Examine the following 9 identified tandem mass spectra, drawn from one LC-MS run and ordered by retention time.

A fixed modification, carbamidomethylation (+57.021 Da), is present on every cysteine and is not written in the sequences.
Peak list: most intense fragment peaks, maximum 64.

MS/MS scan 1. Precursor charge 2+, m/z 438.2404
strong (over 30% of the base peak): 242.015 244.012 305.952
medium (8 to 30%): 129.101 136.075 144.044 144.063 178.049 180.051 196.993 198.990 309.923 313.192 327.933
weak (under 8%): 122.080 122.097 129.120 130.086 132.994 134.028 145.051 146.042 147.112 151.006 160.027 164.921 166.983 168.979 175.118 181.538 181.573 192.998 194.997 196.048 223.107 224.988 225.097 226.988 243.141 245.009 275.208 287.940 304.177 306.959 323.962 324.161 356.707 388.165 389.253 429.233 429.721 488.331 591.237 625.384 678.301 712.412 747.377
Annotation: 147.112 y1+ +K; 275.208 y2+ +K; 389.253 y3+ +N; 625.384 y5+ +HV; 313.192 y5++; 712.412 y6+ +S; 356.707 y6++; 388.165 b3+ +YSH; 129.101 y1-H2O+; 130.086 y1-NH3+; 223.107 a2+; 429.233 prec-H2O++; 429.721 prec-NH3++; 136.075 Imm-Y
Leading candidate: YSHVNKK
Estimated probability: 90%
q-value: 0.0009

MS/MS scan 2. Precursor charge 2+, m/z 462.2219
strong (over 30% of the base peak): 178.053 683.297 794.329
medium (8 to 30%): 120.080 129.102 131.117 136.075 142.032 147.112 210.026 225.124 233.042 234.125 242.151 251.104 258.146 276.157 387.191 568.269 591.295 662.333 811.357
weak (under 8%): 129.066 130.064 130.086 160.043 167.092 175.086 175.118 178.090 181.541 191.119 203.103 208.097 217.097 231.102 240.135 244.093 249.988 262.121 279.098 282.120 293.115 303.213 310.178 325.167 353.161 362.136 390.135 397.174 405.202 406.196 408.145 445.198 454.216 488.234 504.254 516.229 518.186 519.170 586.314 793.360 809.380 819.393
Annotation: 147.112 y1+ +K; 310.178 y2+ +Y; 504.254 y4+ +GH; 591.295 y5+ +S; 662.333 y6+ +A; 809.380 y7+ +F; 405.202 y7++; 262.121 b2+ +NF; 129.102 y1-H2O+; 130.086 y1-NH3+; 234.125 a2+; 282.120 int SGH; 353.161 int ASGH; 120.080 Imm-F; 136.075 Imm-Y
Leading candidate: NFASGHYK
Estimated probability: 99%
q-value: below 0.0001

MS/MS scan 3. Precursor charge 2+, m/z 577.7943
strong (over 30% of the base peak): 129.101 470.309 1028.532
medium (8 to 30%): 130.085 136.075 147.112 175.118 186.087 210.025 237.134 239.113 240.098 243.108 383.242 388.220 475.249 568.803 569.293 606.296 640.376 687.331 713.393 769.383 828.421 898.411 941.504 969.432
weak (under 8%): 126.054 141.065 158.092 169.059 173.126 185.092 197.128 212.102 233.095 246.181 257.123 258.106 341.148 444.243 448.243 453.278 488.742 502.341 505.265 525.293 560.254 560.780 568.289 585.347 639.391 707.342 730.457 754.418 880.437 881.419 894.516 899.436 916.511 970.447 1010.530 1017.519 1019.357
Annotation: 147.112 y1+ +K; 246.181 y2+ +V; 383.242 y3+ +H; 640.376 y6+ +SAV; 258.106 b2+ +[Acetyl]-TN; 129.101 y1-H2O+; 130.085 y1-NH3+; 880.437 y8-NH3+; 240.098 b2-H2O+
Leading candidate: [Acetyl]-TNQESAVHVK
Estimated probability: 90%
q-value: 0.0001

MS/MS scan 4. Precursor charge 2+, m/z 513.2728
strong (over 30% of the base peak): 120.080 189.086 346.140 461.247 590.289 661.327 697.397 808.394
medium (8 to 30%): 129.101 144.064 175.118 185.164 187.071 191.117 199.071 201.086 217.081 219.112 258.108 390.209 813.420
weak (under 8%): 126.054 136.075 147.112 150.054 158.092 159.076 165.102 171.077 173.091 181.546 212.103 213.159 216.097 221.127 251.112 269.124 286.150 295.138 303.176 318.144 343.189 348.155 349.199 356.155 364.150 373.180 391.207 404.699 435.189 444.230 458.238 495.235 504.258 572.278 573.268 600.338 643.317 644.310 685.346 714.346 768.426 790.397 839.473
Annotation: 175.118 y1+ +R; 600.338 y5+; 697.397 y6+ +P; 349.199 y6++; 768.426 y7+ +A; 839.473 y8+ +A; 187.071 b2+ +DA; 258.108 b3+ +A; 158.092 y1-NH3+; 159.076 a2+; 504.258 prec-H2O++
Leading candidate: DAAAPSQPLR
Estimated probability: 90%
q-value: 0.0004

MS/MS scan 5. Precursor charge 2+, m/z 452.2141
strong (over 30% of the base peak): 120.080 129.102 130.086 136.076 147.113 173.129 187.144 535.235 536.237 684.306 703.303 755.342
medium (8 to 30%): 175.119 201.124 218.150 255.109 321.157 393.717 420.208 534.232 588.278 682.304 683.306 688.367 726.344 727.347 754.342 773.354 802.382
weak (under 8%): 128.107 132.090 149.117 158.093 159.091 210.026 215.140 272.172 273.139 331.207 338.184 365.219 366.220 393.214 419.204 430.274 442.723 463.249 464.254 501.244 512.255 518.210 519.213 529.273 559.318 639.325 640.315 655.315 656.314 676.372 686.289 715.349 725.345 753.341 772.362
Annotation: 175.119 y1+ +R; 338.184 y2+ +Y; 501.244 y3+ +Y; 588.278 y4+ +S; 703.303 y5+ +D; 201.124 b2+ +SI; 158.093 y1-NH3+; 321.157 y2-NH3+; 686.289 y5-NH3+; 173.129 a2+; 136.076 Imm-Y
Leading candidate: SIDSYYR
Estimated probability: 99%
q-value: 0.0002
Probably mixed in: TIEEVVGR [z=2] - 215.140 b2+; 331.207 y3+; 430.274 y4+; 559.318 y5+; 688.367 y6+

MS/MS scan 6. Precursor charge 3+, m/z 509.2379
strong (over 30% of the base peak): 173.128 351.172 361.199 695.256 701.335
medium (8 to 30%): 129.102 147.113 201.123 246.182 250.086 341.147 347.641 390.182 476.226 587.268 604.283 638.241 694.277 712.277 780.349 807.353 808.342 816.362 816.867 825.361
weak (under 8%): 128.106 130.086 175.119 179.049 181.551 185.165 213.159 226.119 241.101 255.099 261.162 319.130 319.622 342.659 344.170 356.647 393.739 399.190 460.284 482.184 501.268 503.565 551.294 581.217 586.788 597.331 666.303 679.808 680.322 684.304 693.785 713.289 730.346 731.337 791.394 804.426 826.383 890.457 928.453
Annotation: 175.119 y1+ +R; 361.199 y2+ +W; 476.226 y3+ +D; 604.283 y4+ +Q; 701.335 y5+ +P; 351.172 y5++; 928.453 y8+ +GGL; 712.277 b7+; 356.647 b7++; 825.361 b8+ +L; 344.170 y2-NH3+; 587.268 y4-NH3+; 684.304 y5-NH3+; 342.659 y5-NH3++; 255.099 b4-H2O++; 581.217 b5-NH3+; 638.241 b6-NH3+; 319.130 b6-H2O++; 319.622 b6-NH3++; 694.277 b7-H2O+; 695.256 b7-NH3+; 347.641 b7-H2O++; 807.353 b8-H2O+; 808.342 b8-NH3+; 503.565 prec-NH3+++; 226.119 int PQ; 341.147 int PQD
Leading candidate: QCTHAGGLPQDWR
Estimated probability: 99%
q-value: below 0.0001

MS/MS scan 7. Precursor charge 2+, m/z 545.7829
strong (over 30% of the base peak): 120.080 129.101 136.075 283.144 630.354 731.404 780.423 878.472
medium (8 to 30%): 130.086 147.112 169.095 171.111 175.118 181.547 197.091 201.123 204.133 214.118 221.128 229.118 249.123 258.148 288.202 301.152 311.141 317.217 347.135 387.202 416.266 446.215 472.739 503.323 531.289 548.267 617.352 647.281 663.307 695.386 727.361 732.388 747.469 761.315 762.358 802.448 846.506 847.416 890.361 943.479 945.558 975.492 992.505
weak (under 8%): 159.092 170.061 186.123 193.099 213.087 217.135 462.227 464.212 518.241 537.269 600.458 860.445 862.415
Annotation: 147.112 y1+ +K; 204.133 y2+ +G; 317.217 y3+ +I; 503.323 y5+ +SV; 617.352 y6+ +N; 780.423 y7+ +Y; 943.479 y8+ +Y; 311.141 b2+ +FY; 129.101 y1-H2O+; 130.086 y1-NH3+; 186.123 y2-H2O+; 283.144 a2+; 446.215 a3+; 537.269 prec-NH3++; 171.111 int IG; 301.152 int NSV; 464.212 int YNSV; 120.080 Imm-F; 136.075 Imm-Y
Leading candidate: FYYNSVIGK
Estimated probability: 99%
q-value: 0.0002
Probably mixed in: VNFTVDQIR [z=2] - 175.118 y1+; 214.118 b2+; 288.202 y2+; 531.289 y4+; 630.354 y5+; 731.404 y6+; 878.472 y7+

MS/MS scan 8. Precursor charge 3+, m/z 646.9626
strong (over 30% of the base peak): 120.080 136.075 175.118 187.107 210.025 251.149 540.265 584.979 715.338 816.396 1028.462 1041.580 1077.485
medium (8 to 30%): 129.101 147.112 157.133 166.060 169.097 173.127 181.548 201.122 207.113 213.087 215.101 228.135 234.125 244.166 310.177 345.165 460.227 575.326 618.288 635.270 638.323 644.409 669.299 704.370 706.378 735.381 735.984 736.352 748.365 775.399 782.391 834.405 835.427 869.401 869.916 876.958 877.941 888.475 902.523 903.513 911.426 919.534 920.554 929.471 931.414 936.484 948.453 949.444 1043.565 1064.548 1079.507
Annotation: 175.118 y1+ +R; 618.288 y4+ +WCP; 715.338 y5+ +P; 816.396 y6+ +T; 931.414 y7+ +D; 1028.462 y8+ +P; 201.122 b2+ +SI; 635.270 b5+ +HCH; 748.365 b6+ +L; 911.426 b7+ +Y; 173.127 a2+; 136.075 Imm-Y
Leading candidate: SIHCHLYPDTPWCPR
Estimated probability: 99%
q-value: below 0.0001

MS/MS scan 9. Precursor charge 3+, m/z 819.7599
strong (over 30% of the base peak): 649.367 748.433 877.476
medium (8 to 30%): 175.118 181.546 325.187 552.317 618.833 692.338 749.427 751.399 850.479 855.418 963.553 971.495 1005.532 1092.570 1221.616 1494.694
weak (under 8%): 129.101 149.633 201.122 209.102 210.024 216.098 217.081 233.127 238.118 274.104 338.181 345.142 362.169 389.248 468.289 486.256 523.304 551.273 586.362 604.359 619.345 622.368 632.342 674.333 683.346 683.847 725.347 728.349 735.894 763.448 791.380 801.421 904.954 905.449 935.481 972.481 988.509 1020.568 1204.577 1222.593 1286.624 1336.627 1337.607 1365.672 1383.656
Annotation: 175.118 y1+ +R; 389.248 y3+ +TI; 552.317 y4+ +Y; 649.367 y5+ +P; 325.187 y5++; 748.433 y6+ +V; 877.476 y7+ +E; 1005.532 y8+ +Q; 1092.570 y9+ +S; 1221.616 y10+ +E; 1336.627 y11+ +D; 1494.694 y13+ +GT; 201.122 b2+ +LS; 338.181 b3+ +H; 523.304 b5+ +GK; 622.368 b6+ +V; 751.399 b7+ +E; 850.479 b8+ +V; 963.553 b9+ +I; 1020.568 b10+ +G; 618.833 b12++ +TD; 683.346 b13++ +E; 855.418 b16++ +SQE; 904.954 b17++ +V; 632.342 y5-NH3+; 988.509 y8-NH3+; 1204.577 y10-NH3+; 604.359 b6-H2O+; 216.098 int SQ; 217.081 int TD; 274.104 int GTD; 345.142 int ESQ; 362.169 int PYT; 683.847 b13++ iso1; 905.449 b17++ iso1
Leading candidate: LSHGKVEVIGTDESQEVPYTIR
Estimated probability: 99%
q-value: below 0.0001

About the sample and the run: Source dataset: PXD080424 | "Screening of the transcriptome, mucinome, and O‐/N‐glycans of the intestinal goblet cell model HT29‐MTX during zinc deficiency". Sample source (organism): Homo sapiens. Protease for the digest: trypsin. The mass spectrometer used was Orbitrap Eclipse, with HCD as the fragmentation method.